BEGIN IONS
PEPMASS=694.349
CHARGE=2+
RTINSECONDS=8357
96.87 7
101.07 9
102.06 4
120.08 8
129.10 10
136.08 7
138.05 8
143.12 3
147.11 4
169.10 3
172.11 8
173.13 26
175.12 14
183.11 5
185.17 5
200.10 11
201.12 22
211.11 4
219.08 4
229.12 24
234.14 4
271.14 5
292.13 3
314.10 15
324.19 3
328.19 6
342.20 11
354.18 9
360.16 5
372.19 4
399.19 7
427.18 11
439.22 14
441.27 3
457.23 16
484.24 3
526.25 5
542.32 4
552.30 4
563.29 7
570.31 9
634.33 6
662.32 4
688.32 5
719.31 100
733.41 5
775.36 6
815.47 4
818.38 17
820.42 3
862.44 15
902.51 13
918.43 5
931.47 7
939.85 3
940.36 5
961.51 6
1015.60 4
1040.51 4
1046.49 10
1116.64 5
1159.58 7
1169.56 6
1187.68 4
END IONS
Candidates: {"EVLDLVPASC(cam)ER": "high"}
Elemental formula: C58H98N16O21S; Bonds covered: 6 of 11; Neutral mass: 1386.683 Da; Order not fixed by the main ion series: E1-V2, P7-E11
Ion assignments:
102.06  a1
169.10  int(PA)
175.12  y1
201.12  a2
211.11  b2-H2O
229.12  b2
324.19  b3-H2O
328.19  int(VLD)
342.20  b3
360.16  y6(2+)
439.22  b4-H2O
441.27  int(VLDL)
457.23  b4
542.32  a5
552.30  b5-H2O
570.31  b5
719.31  y6
818.38  y7
931.47  y8
1046.49  y9
1159.58  y10

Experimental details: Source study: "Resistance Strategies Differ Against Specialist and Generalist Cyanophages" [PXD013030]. Conditions of this sample: organism: Synechococcus; treatment: cyanophage infection. The protein sample was treated with trypsin for digestion. The fragmentation method was HCD, and the measurements were made on Q Exactive.